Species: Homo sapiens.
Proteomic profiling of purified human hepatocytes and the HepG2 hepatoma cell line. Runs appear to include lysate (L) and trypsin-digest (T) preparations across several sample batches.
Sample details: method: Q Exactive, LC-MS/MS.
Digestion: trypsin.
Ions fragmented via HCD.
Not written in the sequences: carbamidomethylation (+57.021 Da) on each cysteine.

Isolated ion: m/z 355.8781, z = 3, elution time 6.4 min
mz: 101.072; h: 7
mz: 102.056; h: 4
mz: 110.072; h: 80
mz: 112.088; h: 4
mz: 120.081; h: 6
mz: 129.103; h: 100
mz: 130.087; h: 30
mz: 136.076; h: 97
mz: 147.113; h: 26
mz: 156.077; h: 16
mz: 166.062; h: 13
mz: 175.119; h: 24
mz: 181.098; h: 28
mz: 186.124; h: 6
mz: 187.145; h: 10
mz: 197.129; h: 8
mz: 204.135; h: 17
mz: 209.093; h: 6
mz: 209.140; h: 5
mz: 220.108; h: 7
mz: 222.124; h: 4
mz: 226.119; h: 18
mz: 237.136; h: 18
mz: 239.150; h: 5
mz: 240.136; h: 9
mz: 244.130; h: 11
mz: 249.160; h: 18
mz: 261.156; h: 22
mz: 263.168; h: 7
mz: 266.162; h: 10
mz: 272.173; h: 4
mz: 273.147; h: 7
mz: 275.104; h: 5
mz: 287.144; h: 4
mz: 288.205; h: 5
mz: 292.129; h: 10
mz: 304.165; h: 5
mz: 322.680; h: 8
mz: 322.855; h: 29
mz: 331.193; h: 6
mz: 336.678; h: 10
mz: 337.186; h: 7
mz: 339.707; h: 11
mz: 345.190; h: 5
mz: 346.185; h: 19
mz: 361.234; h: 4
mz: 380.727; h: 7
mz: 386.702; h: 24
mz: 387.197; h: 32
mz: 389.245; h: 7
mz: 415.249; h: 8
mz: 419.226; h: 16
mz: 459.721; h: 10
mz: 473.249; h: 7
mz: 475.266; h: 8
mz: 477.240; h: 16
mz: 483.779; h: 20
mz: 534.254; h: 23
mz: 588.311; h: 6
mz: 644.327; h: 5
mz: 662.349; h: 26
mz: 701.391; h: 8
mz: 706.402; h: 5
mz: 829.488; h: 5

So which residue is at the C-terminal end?
That is lysine (K).

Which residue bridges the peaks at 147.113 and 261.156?
Spacing 114.043 -> asparagine (N), residue mass 114.043.

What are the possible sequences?
VHKINNVNK
Probability correct: 99%

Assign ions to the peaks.
  147.113 y1
  261.156 y2
  588.311 y5
  701.391 y6
  829.488 y7
  415.249 y7^2
  483.779 y8^2
  322.855 y8^3
  237.136 b2
  706.402 b6
  129.103 y1-H2O
  130.087 y1-NH3
  244.130 y2-NH3
  475.266 y8-NH3^2
  345.190 b6-NH3^2
  209.140 a2
  110.072 immonium H